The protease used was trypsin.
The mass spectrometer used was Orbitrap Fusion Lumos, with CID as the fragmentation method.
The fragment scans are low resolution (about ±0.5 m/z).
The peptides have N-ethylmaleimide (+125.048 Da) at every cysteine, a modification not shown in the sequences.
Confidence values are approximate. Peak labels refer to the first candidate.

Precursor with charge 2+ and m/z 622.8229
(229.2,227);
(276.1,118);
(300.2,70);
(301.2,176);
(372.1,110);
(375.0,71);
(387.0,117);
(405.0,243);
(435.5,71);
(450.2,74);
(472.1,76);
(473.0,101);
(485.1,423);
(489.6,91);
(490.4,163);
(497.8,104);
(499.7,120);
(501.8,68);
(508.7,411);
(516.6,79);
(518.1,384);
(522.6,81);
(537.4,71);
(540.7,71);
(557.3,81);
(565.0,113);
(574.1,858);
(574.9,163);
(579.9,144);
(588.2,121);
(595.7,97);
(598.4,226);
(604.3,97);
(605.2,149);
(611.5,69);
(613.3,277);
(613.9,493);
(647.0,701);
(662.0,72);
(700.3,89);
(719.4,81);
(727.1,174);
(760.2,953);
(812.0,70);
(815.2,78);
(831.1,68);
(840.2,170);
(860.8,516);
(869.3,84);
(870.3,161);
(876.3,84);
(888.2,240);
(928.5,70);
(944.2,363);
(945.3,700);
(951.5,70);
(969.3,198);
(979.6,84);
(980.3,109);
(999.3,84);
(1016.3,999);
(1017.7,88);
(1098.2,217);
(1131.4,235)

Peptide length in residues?
Number of residues: 11.

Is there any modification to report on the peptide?
No, nothing to report.

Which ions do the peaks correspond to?
276.1 → y2
387.0 → y3-H2O
405.0 → y3
435.5 → y7-H2O++
473.0 → y8++
485.1 → b5
508.7 → y9++
518.1 → y4
613.9 → prec-H2O++
647.0 → y5
727.1 → b7
760.2 → y6
840.2 → b8
888.2 → y7
945.3 → y8
969.3 → b9
999.3 → y9-NH3
1016.3 → y9
1098.2 → b10
1131.4 → y10

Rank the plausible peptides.
IDAGQLELEEK
Conf.: firm
Other contenders: nothing close

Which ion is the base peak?
That's y9 at m/z 1016.3, in other words the last 9 residues (AGQLELEEK), charge 1+.

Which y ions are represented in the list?
y2, y3, y4, y5, y6, y7, y8, y9 and y10.